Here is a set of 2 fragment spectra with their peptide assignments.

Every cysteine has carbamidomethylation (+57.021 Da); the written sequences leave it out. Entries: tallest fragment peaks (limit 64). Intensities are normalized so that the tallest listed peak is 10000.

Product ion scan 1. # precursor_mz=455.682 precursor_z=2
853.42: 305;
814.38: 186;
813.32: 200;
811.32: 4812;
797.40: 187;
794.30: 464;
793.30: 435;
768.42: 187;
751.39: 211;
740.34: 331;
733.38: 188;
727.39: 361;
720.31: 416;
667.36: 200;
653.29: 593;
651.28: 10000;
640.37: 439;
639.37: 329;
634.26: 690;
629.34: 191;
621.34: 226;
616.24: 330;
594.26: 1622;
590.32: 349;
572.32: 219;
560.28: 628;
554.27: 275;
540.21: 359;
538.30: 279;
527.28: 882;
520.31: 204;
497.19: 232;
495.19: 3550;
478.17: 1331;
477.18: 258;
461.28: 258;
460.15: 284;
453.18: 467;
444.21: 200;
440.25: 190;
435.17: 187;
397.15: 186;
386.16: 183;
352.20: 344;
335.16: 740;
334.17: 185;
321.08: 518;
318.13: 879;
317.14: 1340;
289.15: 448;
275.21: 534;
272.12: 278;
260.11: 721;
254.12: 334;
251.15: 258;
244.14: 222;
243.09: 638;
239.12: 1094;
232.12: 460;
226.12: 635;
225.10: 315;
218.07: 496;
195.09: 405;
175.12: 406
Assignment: VCGVCCR
Assignment confidence: 0.98
Neutral mass: 909.349 Da
Fragment assignments:
853.42: 305 = unassigned;
814.38: 186 = unassigned;
813.32: 200 = unassigned;
811.32: 4812 = y6;
797.40: 187 = unassigned;
794.30: 464 = y6-NH3;
793.30: 435 = unassigned;
768.42: 187 = unassigned;
751.39: 211 = unassigned;
740.34: 331 = unassigned;
733.38: 188 = unassigned;
727.39: 361 = unassigned;
720.31: 416 = unassigned;
667.36: 200 = unassigned;
653.29: 593 = unassigned;
651.28: 10000 = y5;
640.37: 439 = unassigned;
639.37: 329 = unassigned;
634.26: 690 = y5-NH3;
629.34: 191 = unassigned;
621.34: 226 = unassigned;
616.24: 330 = unassigned;
594.26: 1622 = y4;
590.32: 349 = unassigned;
572.32: 219 = unassigned;
560.28: 628 = unassigned;
554.27: 275 = unassigned;
540.21: 359 = unassigned;
538.30: 279 = unassigned;
527.28: 882 = unassigned;
520.31: 204 = unassigned;
497.19: 232 = unassigned;
495.19: 3550 = y3;
478.17: 1331 = y3-NH3;
477.18: 258 = y3-H2O;
461.28: 258 = unassigned;
460.15: 284 = unassigned;
453.18: 467 = unassigned;
444.21: 200 = unassigned;
440.25: 190 = unassigned;
435.17: 187 = unassigned;
397.15: 186 = unassigned;
386.16: 183 = unassigned;
352.20: 344 = unassigned;
335.16: 740 = y2;
334.17: 185 = unassigned;
321.08: 518 = internal CC;
318.13: 879 = y2-NH3;
317.14: 1340 = b3;
289.15: 448 = unassigned;
275.21: 534 = unassigned;
272.12: 278 = unassigned;
260.11: 721 = b2;
254.12: 334 = unassigned;
251.15: 258 = unassigned;
244.14: 222 = unassigned;
243.09: 638 = unassigned;
239.12: 1094 = unassigned;
232.12: 460 = a2;
226.12: 635 = unassigned;
225.10: 315 = unassigned;
218.07: 496 = internal CG;
195.09: 405 = unassigned;
175.12: 406 = y1

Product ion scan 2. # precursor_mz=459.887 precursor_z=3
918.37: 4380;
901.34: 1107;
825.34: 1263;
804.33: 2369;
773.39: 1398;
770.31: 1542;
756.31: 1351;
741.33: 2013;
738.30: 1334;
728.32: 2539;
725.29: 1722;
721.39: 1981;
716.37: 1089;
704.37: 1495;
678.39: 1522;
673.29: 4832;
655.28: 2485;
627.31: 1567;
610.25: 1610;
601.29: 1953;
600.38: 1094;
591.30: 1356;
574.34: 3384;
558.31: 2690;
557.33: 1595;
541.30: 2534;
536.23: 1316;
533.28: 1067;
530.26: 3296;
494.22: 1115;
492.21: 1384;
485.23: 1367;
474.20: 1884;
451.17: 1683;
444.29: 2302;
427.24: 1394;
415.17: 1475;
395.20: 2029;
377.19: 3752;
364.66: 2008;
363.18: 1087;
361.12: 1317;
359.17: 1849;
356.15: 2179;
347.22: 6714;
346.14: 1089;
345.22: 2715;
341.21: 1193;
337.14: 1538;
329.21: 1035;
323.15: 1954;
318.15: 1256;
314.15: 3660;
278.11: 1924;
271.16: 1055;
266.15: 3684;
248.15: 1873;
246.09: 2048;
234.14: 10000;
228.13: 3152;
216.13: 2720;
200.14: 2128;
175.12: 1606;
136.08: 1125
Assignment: HKEYDMNIISK
Assignment confidence: 0.90
Neutral mass: 1376.639 Da
Fragment assignments:
918.37: 4380 = b7;
901.34: 1107 = b7-NH3;
825.34: 1263 = unassigned;
804.33: 2369 = b6;
773.39: 1398 = unassigned;
770.31: 1542 = unassigned;
756.31: 1351 = unassigned;
741.33: 2013 = unassigned;
738.30: 1334 = unassigned;
728.32: 2539 = unassigned;
725.29: 1722 = unassigned;
721.39: 1981 = unassigned;
716.37: 1089 = unassigned;
704.37: 1495 = unassigned;
678.39: 1522 = unassigned;
673.29: 4832 = b5;
655.28: 2485 = b5-H2O;
627.31: 1567 = unassigned;
610.25: 1610 = unassigned;
601.29: 1953 = unassigned;
600.38: 1094 = unassigned;
591.30: 1356 = unassigned;
574.34: 3384 = y5;
558.31: 2690 = unassigned;
557.33: 1595 = y5-NH3;
541.30: 2534 = unassigned;
536.23: 1316 = internal KEYD;
533.28: 1067 = unassigned;
530.26: 3296 = unassigned;
494.22: 1115 = unassigned;
492.21: 1384 = unassigned;
485.23: 1367 = unassigned;
474.20: 1884 = internal DMNI;
451.17: 1683 = b7-NH3 2+;
444.29: 2302 = unassigned;
427.24: 1394 = unassigned;
415.17: 1475 = unassigned;
395.20: 2029 = b3;
377.19: 3752 = b3-H2O;
364.66: 2008 = unassigned;
363.18: 1087 = unassigned;
361.12: 1317 = unassigned;
359.17: 1849 = internal MNI;
356.15: 2179 = unassigned;
347.22: 6714 = y3;
346.14: 1089 = unassigned;
345.22: 2715 = unassigned;
341.21: 1193 = internal NII;
337.14: 1538 = b5 2+;
329.21: 1035 = y3-H2O;
323.15: 1954 = unassigned;
318.15: 1256 = unassigned;
314.15: 3660 = unassigned;
278.11: 1924 = unassigned;
271.16: 1055 = unassigned;
266.15: 3684 = b2;
248.15: 1873 = b2-H2O;
246.09: 2048 = internal MN;
234.14: 10000 = y2;
228.13: 3152 = internal NI;
216.13: 2720 = y2-H2O;
200.14: 2128 = internal NI-CO;
175.12: 1606 = unassigned;
136.08: 1125 = Y immonium

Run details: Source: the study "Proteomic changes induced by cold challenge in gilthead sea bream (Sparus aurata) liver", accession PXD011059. The analysed material came from Sparus aurata. Liver lysed in urea/thiourea/CHAPS buffer with TissueLyser; filter-aided sample preparation (reduction, alkylation, trypsin); nanoLC (NanoAcquity) coupled to Q-TOF Ultima MS/MS; Sequest-HT in Proteome Discoverer; label-free quantification. Digestion was done with trypsin. Instrument for these spectra: Q-Tof Ultima.